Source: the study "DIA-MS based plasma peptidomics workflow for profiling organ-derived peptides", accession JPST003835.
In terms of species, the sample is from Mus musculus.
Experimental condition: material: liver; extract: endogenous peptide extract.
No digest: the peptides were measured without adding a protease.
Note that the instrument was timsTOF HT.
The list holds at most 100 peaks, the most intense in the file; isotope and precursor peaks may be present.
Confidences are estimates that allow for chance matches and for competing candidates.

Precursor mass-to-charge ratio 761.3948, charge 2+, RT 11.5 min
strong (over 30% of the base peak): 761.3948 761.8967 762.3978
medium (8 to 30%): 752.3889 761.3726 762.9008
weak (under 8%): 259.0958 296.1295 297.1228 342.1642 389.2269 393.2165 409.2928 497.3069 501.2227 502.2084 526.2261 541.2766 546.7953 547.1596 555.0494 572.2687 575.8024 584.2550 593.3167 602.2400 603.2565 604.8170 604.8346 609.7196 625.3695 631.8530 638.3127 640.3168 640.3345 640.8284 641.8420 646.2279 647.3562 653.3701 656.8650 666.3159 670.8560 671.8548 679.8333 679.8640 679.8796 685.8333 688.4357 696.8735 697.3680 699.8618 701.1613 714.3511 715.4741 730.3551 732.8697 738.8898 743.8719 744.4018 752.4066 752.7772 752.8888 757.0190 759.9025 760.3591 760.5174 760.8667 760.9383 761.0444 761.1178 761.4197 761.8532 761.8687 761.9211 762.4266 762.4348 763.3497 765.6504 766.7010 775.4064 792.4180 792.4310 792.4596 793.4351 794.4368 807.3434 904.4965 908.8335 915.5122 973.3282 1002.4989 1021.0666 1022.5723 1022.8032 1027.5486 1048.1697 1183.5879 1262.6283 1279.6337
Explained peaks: 296.1295 -> y2, 792.4310 -> y7, 575.8024 -> y10++, 1279.6337 -> y11, 640.3345 -> y11++, 696.8735 -> y12++, 501.2227 -> b4, 730.3551 -> b6, 670.8560 -> b12++, 775.4064 -> y7-NH3, 1262.6283 -> y11-NH3, 584.2550 -> b5-H2O, 604.8346 -> b11-H2O++, 752.3889 -> prec-H2O++, 761.3948 -> prec++, 497.3069 -> int PAKTV, 752.8888 -> prec-H2O++ iso1
Top candidate: EIEETKPAKTVNY
Confidence: confident, 99%
Mods: none
Molecular formula: C67H108N16O24
Precursor mass error: +1.8 ppm
Matched intensity: 31%
Protein match: NADH dehydrogenase [ubiquinone] 1 alpha subcomplex subunit 9, mitochondrial (Ndufa9, Q9DC69)
Protein positions: 365-377
Species: Mus musculus
Stretches of unproven order: T5-K6, P7-V11